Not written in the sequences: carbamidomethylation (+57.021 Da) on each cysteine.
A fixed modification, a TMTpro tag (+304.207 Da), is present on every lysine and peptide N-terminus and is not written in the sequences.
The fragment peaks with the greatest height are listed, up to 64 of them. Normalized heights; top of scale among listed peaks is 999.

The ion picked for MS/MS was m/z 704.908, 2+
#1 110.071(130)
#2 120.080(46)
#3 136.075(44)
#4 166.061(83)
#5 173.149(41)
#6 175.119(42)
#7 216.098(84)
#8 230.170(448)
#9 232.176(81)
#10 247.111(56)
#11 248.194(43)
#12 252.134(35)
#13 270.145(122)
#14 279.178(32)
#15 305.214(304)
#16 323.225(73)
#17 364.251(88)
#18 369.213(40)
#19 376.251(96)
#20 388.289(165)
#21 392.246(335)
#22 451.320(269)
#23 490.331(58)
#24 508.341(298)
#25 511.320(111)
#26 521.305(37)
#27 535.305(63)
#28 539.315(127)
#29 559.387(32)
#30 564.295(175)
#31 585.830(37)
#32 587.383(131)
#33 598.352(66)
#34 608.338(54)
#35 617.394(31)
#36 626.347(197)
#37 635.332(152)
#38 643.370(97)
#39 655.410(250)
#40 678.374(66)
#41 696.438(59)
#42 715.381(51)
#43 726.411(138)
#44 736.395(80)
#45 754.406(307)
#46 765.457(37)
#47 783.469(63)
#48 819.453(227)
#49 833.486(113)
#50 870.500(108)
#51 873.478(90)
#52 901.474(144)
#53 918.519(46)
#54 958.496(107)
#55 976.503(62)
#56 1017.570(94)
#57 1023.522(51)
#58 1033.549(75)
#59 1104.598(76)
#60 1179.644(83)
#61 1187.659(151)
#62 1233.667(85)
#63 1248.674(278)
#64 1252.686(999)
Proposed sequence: SFSQFGK
Confidence: secure, 99%
PTMs: only the fixed ones
Formula: C53[13C]14H103N11[15N]4O17
Theoretical neutral mass: 1407.8007 Da
Share of listed intensity explained: 42%
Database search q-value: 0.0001
Protein's organism: Mus musculus
Labelled peaks:
#1 110.071(130) "unknown"
#2 120.080(46) "F immonium"
#3 136.075(44) "unknown"
#4 166.061(83) "unknown"
#5 173.149(41) "unknown"
#6 175.119(42) "unknown"
#7 216.098(84) "unknown"
#8 230.170(448) "unknown"
#9 232.176(81) "unknown"
#10 247.111(56) "unknown"
#11 248.194(43) "unknown"
#12 252.134(35) "unknown"
#13 270.145(122) "unknown"
#14 279.178(32) "unknown"
#15 305.214(304) "intact tag"
#16 323.225(73) "unknown"
#17 364.251(88) "a1"
#18 369.213(40) "unknown"
#19 376.251(96) "unknown"
#20 388.289(165) "unknown"
#21 392.246(335) "b1"
#22 451.320(269) "y1"
#23 490.331(58) "y2-18"
#24 508.341(298) "y2"
#25 511.320(111) "a2"
#26 521.305(37) "b2-18"
#27 535.305(63) "unknown"
#28 539.315(127) "b2"
#29 559.387(32) "unknown"
#30 564.295(175) "unknown"
#31 585.830(37) "unknown"
#32 587.383(131) "unknown"
#33 598.352(66) "a3"
#34 608.338(54) "b3-18"
#35 617.394(31) "unknown"
#36 626.347(197) "b3"
#37 635.332(152) "unknown"
#38 643.370(97) "unknown"
#39 655.410(250) "y3"
#40 678.374(66) "unknown"
#41 696.438(59) "unknown"
#42 715.381(51) "unknown"
#43 726.411(138) "a4"
#44 736.395(80) "b4-18"
#45 754.406(307) "b4"
#46 765.457(37) "y4-18"
#47 783.469(63) "y4"
#48 819.453(227) "unknown"
#49 833.486(113) "unknown"
#50 870.500(108) "y5"
#51 873.478(90) "a5"
#52 901.474(144) "b5"
#53 918.519(46) "unknown"
#54 958.496(107) "b6"
#55 976.503(62) "unknown"
#56 1017.570(94) "y6"
#57 1023.522(51) "unknown"
#58 1033.549(75) "unknown"
#59 1104.598(76) "unknown"
#60 1179.644(83) "unknown"
#61 1187.659(151) "unknown"
#62 1233.667(85) "unknown"
#63 1248.674(278) "unknown"
#64 1252.686(999) "unknown"

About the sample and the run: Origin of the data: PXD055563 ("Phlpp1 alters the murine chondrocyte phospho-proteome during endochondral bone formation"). Organism: Mus musculus. Sample details: material: chondrocytes; extract: total protein (unenriched); fraction: 04. Proteins were subjected to digestion with trypsin. What were the spectra measured on? Orbitrap Fusion Lumos.